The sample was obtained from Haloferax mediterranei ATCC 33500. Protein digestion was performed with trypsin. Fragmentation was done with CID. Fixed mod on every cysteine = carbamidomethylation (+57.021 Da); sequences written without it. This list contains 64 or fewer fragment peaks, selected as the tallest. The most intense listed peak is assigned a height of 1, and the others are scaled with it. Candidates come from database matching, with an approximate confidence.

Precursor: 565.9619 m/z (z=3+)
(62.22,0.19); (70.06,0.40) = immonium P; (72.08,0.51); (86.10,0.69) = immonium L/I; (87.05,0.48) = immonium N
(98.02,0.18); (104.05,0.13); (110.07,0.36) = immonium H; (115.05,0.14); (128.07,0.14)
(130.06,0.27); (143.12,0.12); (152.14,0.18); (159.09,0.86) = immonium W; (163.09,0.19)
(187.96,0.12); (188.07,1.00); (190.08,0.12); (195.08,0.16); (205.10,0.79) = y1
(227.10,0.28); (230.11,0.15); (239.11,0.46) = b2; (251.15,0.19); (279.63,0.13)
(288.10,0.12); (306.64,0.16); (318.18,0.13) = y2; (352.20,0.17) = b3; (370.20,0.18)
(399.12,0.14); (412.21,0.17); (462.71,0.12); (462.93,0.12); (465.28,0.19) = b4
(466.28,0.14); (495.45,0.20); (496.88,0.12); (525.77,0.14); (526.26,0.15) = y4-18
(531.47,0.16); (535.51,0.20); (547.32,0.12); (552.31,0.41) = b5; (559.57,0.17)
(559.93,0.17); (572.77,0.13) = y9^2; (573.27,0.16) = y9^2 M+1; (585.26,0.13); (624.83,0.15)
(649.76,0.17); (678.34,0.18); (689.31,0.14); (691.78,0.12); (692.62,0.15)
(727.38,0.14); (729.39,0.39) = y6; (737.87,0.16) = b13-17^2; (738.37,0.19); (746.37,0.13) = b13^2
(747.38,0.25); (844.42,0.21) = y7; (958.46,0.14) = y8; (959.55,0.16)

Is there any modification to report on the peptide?
No, nothing to report.

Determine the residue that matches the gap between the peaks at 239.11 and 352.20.
Here the gap is 113.09, a match for leucine or isoleucine (L/I) with its residue mass of 113.08.

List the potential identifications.
HTLLSWNDGKPELW (0.90)

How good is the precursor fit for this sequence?
+13.1 ppm, based on a calculated m/z of 565.9545.

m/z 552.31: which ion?
Ion: b5. m/z: 552.31. Corresponds to the first 5 residues (HTLLS), charge 1+.